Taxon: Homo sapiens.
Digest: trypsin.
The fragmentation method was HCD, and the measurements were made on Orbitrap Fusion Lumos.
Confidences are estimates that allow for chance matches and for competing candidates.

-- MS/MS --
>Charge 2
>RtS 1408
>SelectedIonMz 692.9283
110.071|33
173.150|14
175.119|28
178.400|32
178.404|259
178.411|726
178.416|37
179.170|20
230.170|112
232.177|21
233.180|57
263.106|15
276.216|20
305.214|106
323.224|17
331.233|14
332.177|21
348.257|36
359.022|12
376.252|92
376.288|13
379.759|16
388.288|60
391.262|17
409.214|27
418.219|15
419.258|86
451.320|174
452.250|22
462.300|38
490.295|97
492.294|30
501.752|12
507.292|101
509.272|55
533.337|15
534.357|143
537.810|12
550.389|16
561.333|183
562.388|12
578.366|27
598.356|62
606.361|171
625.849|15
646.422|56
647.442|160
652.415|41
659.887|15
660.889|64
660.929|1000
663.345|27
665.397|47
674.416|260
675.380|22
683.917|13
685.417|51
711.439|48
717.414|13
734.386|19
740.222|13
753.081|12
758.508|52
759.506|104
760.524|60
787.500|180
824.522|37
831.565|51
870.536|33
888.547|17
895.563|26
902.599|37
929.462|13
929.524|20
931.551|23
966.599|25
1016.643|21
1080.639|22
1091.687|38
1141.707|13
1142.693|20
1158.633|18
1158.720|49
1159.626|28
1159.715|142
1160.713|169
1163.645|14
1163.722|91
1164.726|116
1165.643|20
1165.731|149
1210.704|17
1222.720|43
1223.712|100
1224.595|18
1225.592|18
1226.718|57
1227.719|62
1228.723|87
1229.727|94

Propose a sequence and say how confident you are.
[TMTpro]-NAAIIM[Oxidation]K[TMTpro] - probable; else [TMTpro]-NAALLM[Oxidation]K[TMTpro] - outside chance

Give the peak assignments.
{"451.320": "y1", "598.356": "y2", "711.439": "y3", "824.522": "y4", "895.563": "y5", "966.599": "y6", "419.258": "b1", "490.295": "b2", "561.333": "b3", "674.416": "b4", "787.500": "b5", "534.357": "y2-CH4SO", "647.442": "y3-CH4SO", "760.524": "y4-CH4SO", "831.565": "y5-CH4SO", "902.599": "y6-CH4SO", "870.536": "b6-CH4SO", "391.262": "a1", "462.300": "a2", "533.337": "a3", "646.422": "a4", "759.506": "a5", "660.929": "prec-CH4SO²⁺", "683.917": "prec-H2O²⁺", "305.214": "tag ion"}